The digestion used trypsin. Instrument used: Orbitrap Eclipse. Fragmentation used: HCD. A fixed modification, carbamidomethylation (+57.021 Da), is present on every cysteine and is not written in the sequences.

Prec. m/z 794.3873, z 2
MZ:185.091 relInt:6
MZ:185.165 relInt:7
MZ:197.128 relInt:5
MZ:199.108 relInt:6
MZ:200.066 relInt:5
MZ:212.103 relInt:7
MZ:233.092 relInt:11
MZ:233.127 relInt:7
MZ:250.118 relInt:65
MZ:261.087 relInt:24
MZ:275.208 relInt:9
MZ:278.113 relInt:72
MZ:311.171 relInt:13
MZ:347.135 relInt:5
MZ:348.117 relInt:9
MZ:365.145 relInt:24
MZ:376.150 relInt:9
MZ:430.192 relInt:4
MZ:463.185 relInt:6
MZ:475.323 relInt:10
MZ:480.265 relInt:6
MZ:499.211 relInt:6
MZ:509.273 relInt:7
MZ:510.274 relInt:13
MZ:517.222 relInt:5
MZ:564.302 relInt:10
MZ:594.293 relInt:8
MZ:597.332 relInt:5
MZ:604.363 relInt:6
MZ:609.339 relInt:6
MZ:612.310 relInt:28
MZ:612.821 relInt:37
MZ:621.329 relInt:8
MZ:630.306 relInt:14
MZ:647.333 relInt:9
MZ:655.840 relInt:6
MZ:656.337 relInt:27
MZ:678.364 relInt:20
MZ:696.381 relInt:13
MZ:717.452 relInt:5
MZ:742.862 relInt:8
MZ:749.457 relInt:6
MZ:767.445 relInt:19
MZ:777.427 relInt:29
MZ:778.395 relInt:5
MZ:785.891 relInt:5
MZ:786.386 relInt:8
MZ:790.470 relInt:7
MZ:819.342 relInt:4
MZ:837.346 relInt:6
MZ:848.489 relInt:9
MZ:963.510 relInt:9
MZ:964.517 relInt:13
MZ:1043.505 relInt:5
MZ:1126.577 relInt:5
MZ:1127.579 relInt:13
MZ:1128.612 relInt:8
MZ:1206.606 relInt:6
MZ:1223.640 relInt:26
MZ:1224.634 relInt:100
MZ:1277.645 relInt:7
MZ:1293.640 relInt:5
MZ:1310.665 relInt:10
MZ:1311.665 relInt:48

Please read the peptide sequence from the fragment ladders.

The 2+ precursor at m/z 794.3873 corresponds to a neutral mass of 1586.760 Da.

y series, C-terminal residue first, counted from water plus a proton (19.018):
y2 275.208: +256.190 = a gap consistent with K + K
y4 475.323: +200.115 = a gap, perhaps L/I + S, or T + V
y5 604.363: +129.040 = E
y6 717.452: +113.089 = L/I
y7 848.489: +131.037 = M
y8 963.510: +115.021 = D
y9 1126.577: +163.067 = Y
y10 1223.640: +97.063 = P
y11 1310.665: +87.025 = S
Gap between the last y ion and the whole peptide (MH+): 277.10 = a gap, perhaps N + Y

b fragments, read from the N-terminus, starting with one proton (1.007):
b2 278.113: +277.106 = a gap, perhaps N + Y
b3 365.145: +87.032 = S

Partial sequence: <277.106>SPYDMLE<200.115><256.190>. Any L could be I.

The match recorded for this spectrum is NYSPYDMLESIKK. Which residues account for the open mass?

277.106 = NY (calculated 277.106)
200.115 = SI (calculated 200.116)
256.190 = KK (calculated 256.190)
Calculated mass 1586.765 Da; observed 1586.760 Da.

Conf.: 99%
Peak assignments: a2 at 250.118, b2-NH3 at 261.087, y2 at 275.208, b2 at 278.113, b3-H2O at 347.135, b3-NH3 at 348.117, b3 at 365.145, int. PYD at 376.150, int. SPYD at 463.185, y4 at 475.323, y5 at 604.363, y10++ at 612.310, y11-NH3++ at 647.333, y11++ at 655.840, y6 at 717.452, y7 at 848.489, y8 at 963.510, y9 at 1126.577, y10-NH3 at 1206.606, y10 at 1223.640, y11-NH3 at 1293.640, y11 at 1310.665